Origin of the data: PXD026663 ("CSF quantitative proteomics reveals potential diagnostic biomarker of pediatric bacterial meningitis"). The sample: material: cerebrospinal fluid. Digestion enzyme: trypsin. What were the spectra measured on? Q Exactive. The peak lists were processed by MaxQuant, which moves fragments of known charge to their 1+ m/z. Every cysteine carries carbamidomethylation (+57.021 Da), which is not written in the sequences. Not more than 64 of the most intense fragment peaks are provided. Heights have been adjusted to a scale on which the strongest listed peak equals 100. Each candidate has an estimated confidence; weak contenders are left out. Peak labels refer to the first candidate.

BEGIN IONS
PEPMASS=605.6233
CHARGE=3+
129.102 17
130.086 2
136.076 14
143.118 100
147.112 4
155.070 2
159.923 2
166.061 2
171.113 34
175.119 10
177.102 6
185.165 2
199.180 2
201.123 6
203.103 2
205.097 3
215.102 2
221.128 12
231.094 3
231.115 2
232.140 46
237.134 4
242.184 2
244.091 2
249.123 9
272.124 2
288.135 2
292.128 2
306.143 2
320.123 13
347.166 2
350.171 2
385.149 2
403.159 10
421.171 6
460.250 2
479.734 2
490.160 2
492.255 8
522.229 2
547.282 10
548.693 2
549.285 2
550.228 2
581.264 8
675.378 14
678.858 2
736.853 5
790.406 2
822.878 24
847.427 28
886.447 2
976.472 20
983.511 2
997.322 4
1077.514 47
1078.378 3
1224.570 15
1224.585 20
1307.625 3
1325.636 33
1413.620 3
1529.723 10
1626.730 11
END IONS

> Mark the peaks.
143.118 a2+, 171.113 b2+, 175.119 y1+, 177.102 internal GF-CO, 201.123 internal SL, 205.097 internal GF, 215.102 internal VD, 221.128 internal FT-CO, 232.140 y2+, 249.123 internal FT, 272.124 internal VDG, 288.135 internal GFT-H2O, 306.143 internal GFT, 320.123 internal DGF, 347.166 y3+, 350.171 internal TFT, 421.171 internal DGFT, 460.250 y4+, 479.734 y9-H2O++, 547.282 y5+, 675.378 y6+, 736.853 y13++, 790.406 y7+, 822.878 y15++, 847.427 y8+, 976.472 y9+, 1077.514 y10+, 1224.585 y11+, 1307.625 y12-H2O+, 1325.636 y12+, 1529.723 y14+, 1626.730 y15-H2O+

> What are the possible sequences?
AVDGFTFTEGDKSLDGR
Reliability: 0.99

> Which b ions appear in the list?
b2.